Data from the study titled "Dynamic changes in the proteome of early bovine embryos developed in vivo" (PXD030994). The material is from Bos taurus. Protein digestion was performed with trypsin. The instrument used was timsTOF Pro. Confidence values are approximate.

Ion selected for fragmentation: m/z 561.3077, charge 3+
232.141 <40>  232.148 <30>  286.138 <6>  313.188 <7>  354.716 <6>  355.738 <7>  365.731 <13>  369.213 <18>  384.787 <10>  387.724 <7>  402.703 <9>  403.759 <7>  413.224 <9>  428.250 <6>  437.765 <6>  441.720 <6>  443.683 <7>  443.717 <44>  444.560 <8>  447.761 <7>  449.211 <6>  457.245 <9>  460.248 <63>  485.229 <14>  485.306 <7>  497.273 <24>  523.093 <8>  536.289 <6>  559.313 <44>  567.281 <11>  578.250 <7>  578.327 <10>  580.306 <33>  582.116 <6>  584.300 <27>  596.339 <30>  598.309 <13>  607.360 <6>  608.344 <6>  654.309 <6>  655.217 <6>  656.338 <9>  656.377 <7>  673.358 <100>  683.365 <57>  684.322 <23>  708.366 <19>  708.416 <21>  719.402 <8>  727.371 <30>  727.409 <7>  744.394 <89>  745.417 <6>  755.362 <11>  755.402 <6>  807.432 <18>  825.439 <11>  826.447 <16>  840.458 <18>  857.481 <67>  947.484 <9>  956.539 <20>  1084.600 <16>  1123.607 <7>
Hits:
1. AASPSALQVLANVLDGR	secure
Modified residues: none; Intensity explained: 57%; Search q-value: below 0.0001; Species: Bos taurus; Measured neutral mass: 1680.901 Da; Stretches of unproven order: A1-A6, L14-D15, G16-R17
Fragment annotation: 673.358 [y6]; 744.394 [y7]; 857.481 [y8]; 460.248 [y4]; 559.313 [y5]; 232.141 [y2]; 580.306 [b7-18]; 596.339 [int. PSALQV]; 727.371 [y7-17]; 956.539 [y9]; 708.366 [b8-18]; 807.432 [b9-18]; 840.458 [y8-17]; 369.213 [int. PSAL]; 1084.600 [y10]; 485.229 [b6]; 598.309 [b7]; 825.439 [b9]; 656.338 [y6-17]; 1123.607 [b12]; 286.138 [int. LDG]